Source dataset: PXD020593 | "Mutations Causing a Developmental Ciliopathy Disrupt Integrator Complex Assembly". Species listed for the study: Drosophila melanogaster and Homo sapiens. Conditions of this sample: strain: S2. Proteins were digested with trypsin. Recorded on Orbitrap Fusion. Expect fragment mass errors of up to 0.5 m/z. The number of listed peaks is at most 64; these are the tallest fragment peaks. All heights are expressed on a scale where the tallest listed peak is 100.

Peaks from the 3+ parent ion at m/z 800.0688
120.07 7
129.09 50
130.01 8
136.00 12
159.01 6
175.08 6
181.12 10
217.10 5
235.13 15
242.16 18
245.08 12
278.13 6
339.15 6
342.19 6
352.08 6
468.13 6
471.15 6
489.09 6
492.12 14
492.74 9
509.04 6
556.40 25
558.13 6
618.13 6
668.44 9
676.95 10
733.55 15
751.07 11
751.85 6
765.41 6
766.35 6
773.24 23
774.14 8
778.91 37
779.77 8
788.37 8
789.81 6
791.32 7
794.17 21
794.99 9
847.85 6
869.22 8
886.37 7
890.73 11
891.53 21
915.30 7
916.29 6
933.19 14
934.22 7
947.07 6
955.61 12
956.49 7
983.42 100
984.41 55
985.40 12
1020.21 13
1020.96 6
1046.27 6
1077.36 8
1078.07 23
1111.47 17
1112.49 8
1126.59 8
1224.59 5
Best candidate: M[+15.9949]PDEESDLLQIKPLGAGQEVGR
Confidence in the match: 99%
Modified residues: oxidation on M1 | Precursor error: -0.0 ppm | Matched intensity: 53% | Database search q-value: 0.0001 | From protein: Cleavage and polyadenylation specificity factor 73 (Cpsf73, Q9VE51) | Position in protein: 10-31 | Neutral mass: 2397.185 Da | Stretches of unproven order: G15-G21
Marked peaks: 983.42 (y10), 984.41 (y10 13C), 556.40 (y11++), 773.24 (y8), 794.17 (parent-H2O+++), 1111.47 (y11), 733.55 (y14++), 933.19 (b8), 492.12 (y10++), 1020.21 (y19++), 955.61 (y18++), 245.08 (b2 or b4++), 890.73 (y17++), 751.07 (y21+++), 676.95 (y13++), 774.14 (y8 13C), 1077.36 (y20++), 915.30 (b8-H2O), 934.22 (b8 13C), 886.37 (y9), 847.85 (y16++), 1046.27 (b9), 175.08 (y1), 489.09 (b4), 789.81 (y15++), 618.13 (b5), 1224.59 (y12)